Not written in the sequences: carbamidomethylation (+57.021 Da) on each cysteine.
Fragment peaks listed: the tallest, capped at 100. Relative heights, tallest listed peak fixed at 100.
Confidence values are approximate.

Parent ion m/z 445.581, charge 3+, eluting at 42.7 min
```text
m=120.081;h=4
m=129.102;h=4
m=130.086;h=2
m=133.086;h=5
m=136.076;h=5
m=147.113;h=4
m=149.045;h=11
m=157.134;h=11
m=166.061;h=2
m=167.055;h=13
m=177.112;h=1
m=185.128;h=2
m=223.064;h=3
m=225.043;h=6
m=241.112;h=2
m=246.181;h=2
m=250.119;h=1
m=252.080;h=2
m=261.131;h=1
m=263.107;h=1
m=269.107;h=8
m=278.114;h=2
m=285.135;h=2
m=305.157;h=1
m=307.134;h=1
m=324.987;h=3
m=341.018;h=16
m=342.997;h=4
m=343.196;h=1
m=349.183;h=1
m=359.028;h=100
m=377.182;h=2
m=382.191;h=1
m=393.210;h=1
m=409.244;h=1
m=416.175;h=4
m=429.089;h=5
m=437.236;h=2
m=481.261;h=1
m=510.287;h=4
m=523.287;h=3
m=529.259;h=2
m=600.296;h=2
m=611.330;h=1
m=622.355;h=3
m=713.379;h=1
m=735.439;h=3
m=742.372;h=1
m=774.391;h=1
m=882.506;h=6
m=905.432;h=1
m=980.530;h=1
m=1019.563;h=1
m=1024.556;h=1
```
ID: AIMHFLVNYVK
Conf.: 99%
Next best: nothing close
Modifications: none; Elemental formula: C64H99N15O14S; Calculated monoisotopic mass: 1333.7217 Da; Matched intensity: 21%; Source protein: dynamin GTPase (Drp1, Q8IHG0); Species: Drosophila melanogaster; Neutral mass: 1333.721 Da; Residues the ladder does not order: A1-I2
Peak labels:
mz,ion
120.081,immonium F
129.102,y1-H2O
130.086,y1-NH3
136.076,immonium Y
147.113,y1
157.134,a2
185.128,b2
246.181,y2
409.244,y3
510.287,y8 2+
523.287,y4
600.296,b5
622.355,y5
713.379,b6
735.439,y6
882.506,y7
1019.563,y8

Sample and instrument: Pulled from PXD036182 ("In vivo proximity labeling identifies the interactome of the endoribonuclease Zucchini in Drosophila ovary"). Species sampled: Drosophila melanogaster. Recorded for this sample: material: ovary; genotype: transgenic Zucchini-TurboID; treatment: bait: Zucchini-TurboID; extract: streptavidin-enriched biotinylated peptides. Peptides were produced with trypsin as the protease. Instrument: Orbitrap Eclipse, HCD.